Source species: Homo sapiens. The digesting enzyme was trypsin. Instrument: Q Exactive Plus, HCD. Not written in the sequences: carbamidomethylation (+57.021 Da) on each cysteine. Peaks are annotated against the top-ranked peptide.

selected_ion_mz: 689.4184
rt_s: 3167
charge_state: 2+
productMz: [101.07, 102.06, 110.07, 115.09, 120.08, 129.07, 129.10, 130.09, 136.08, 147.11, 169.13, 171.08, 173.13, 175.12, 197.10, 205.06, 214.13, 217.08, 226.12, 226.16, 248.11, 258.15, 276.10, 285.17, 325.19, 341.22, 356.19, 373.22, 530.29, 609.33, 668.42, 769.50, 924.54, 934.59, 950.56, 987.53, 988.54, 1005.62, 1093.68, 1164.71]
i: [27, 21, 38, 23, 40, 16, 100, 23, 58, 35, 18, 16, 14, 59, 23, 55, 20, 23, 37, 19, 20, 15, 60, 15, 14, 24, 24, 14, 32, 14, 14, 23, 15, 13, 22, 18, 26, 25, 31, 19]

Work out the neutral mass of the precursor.
The neutral mass is 1376.822 Da, from (m/z − 1.00728) × 2.

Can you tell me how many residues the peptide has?
It contains 13 residues.

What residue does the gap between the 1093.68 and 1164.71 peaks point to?
The interval measures 71.03 and matches alanine (A), residue mass 71.04.

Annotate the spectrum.
immonium Q 101.07
y1 175.12
b2-NH3 197.10
b2 214.13
b3 285.17
internal-PQV 325.19
internal-QVL 341.22
y3-NH3 356.19
y3 373.22
y7 769.50
b9 934.59
b10 1005.62
y10 1093.68
y11 1164.71

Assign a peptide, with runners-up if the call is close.
GRAPQVLVLAPTR (near certain)

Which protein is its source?
Nucleolar RNA helicase 2 (DDX21, Q9NR30), residues 258 to 270.

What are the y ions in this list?
y1, y3, y7, y10 and y11.